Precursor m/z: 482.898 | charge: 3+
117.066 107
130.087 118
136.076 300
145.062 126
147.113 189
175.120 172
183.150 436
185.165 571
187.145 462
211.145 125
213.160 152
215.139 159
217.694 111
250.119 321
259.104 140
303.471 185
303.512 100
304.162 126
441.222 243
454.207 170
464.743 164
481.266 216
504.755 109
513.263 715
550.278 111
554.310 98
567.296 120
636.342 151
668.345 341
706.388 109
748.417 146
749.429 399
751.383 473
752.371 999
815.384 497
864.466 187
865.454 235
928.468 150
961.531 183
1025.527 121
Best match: GSNYPIM(+15.99)NLHER - 99%
Modified residues: oxidation on M7
Chemical formula: C61H95N19O20S
Calculated mass: 1445.6721 Da
Intensity explained: 44%
Taxon: Drosophila melanogaster
Neutral mass: 1445.672 Da
Identified fragments:
a2: 117.07
immonium Y: 136.08
b2: 145.06
y1: 175.12
b3: 259.10
y2: 304.16
y3: 441.22
y7++: 464.74
y8-CH4SO++: 481.27
y8-NH3++: 504.76
y8++: 513.26
y4: 554.31
y5: 668.35
y6-CH4SO: 751.38
y6: 815.38
y7-CH4SO: 864.47
y7: 928.47
y8: 1025.53

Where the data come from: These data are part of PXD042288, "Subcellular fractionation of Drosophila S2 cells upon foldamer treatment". The sample analysed here came from Drosophila melanogaster. Digestion of the proteins employed trypsin. Measured on Q Exactive HF (HCD).